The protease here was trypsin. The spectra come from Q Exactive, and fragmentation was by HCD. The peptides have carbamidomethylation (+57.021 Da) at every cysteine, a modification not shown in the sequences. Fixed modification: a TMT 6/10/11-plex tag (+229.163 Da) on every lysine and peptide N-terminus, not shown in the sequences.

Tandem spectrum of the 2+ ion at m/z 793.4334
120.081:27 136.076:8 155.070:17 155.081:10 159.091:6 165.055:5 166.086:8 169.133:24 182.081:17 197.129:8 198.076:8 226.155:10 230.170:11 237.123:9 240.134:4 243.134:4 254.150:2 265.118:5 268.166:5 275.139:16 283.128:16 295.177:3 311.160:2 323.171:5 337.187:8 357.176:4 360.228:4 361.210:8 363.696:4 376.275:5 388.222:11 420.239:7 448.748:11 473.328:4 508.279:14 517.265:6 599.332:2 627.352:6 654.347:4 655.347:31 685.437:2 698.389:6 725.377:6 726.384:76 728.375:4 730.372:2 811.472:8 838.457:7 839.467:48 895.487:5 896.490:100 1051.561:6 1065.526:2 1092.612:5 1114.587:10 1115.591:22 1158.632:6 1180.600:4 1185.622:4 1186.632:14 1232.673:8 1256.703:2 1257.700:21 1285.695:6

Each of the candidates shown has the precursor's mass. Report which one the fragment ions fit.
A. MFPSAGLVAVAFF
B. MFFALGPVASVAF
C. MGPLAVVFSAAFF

The peptide is MFFALGPVASVAF (B).

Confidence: confident
Peak annotations:
b6: 896.49
b4: 726.38
b5: 839.47
b3: 655.35
imm. F: 120.08
internal-PV-CO: 169.13
b2: 508.28
intact tag: 230.17
internal-GP: 155.08
y2: 237.12
internal-PV: 197.13
y1: 166.09
a5: 811.47
b10-H2O: 1232.67
b1: 361.21
a4: 698.39
a3: 627.35
b8: 1092.61
internal-LGP: 268.17
internal-GPV: 254.15